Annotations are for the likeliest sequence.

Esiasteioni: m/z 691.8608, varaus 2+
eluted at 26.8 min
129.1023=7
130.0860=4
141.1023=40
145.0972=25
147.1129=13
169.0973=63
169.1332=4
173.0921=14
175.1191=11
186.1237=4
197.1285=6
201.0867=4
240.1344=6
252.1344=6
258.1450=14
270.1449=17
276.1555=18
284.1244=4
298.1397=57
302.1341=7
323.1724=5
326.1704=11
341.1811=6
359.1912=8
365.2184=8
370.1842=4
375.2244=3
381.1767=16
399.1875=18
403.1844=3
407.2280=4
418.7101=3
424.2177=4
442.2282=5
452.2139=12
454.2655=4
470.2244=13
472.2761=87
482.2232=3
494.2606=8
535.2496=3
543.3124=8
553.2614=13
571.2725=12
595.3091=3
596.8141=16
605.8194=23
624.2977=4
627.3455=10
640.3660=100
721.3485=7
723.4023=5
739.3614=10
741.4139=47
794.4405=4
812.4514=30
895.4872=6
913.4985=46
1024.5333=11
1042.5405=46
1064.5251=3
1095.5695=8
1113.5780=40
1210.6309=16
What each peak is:
y1 147.1129
y2 276.1555
y3 375.2244
y4 472.2761
y5 543.3124
y6 640.3660
y7 741.4139
y8 812.4514
y9 913.4985
y10 1042.5405
y11 1113.5780
y12 1210.6309
y12(2+) 605.8194
b2 173.0921
b3 270.1449
b4 341.1811
b5 470.2244
b6 571.2725
y1-H2O 129.1023
y1-NH3 130.0860
y2-H2O 258.1450
y4-H2O 454.2655
y7-H2O 723.4023
y8-H2O 794.4405
y9-H2O 895.4872
y10-H2O 1024.5333
y11-H2O 1095.5695
y12-H2O(2+) 596.8141
b3-H2O 252.1344
b4-H2O 323.1724
b5-H2O 452.2139
b6-H2O 553.2614
b7-H2O 624.2977
a2 145.0972
a5 442.2282
int AP-CO 141.1023
int AP 169.0973
int PV-CO 169.1332
int PV 197.1285
int AE 201.0867
int APA 240.1344
int AET-H2O 284.1244
int PAE 298.1397
int AET 302.1341
int PVE 326.1704
int PAPV 365.2184
int PAET 399.1875
int ETAT 403.1844
int PAPVE 494.2606
Best candidate: TAPAETATPAPVEK - 99%
PTMs: none
Precursor error: -1.3 ppm
Intensity explained: 91%
Bonds covered: 12 of 13
From protein: Histone H1.5 (H1-5, P16401)
Protein's organism: Homo sapiens
Order not shown by the fragments: T1-A2

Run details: The sample originates from Homo sapiens. The sample: clinical group: histologically normal; time: adult; material: natural killer cells; extract: SDS-PAGE gel protein fractionation; method: gel fractionation, LTQ Orbitrap Elite; fraction: 17. The data were collected using HCD fragmentation.